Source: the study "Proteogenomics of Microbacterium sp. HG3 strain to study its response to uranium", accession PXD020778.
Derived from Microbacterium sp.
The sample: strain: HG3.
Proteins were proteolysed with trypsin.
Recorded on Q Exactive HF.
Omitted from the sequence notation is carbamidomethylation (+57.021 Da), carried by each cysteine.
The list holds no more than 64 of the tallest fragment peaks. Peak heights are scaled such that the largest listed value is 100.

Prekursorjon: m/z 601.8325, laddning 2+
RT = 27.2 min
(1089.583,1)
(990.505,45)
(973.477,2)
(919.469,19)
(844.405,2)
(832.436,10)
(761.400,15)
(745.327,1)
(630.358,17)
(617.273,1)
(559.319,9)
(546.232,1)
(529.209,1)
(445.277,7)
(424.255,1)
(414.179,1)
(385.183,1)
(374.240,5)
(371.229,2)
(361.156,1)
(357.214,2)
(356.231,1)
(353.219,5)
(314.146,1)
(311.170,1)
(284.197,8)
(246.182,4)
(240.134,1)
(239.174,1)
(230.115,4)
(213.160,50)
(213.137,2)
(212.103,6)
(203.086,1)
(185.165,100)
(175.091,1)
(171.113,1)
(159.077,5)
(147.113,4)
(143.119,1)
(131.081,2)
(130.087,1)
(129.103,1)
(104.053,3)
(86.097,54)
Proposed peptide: LVASAMANAQVK 0.99
Modifications: none | Calculated monoisotopic mass: 1201.6489 Da | Precursor error: +1.3 ppm | Bond coverage: 11 of 11 | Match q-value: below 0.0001 | Protein: 50S ribosomal protein L22 (rplV, A0ACD4B4S6) | Protein positions: 51-62 | Neutral mass: 1201.650 Da | Order taken from the database: none
Assignments:
ion	m/z
imm(L/I)	86.097
imm(M)	104.053
y1-18	129.103
y1-17	130.087
internal AS-28	131.081
internal VA-28	143.119
y1	147.113
internal AS	159.077
internal VA	171.113
internal AM-28	175.091
a2	185.165
internal AM	203.086
internal ASA-18	212.103
b2	213.160
internal ASA	230.115
y2	246.182
b3	284.197
internal NAQ	314.146
b4-18	353.219
y3-18	356.231
y3-17	357.214
internal ASAM	361.156
b4	371.229
y3	374.240
internal ANAQ	385.183
b5-18	424.255
y4	445.277
y5	559.319
y6	630.358
y7	761.400
y8	832.436
y9	919.469
y10-17	973.477
y10	990.505
y11	1089.583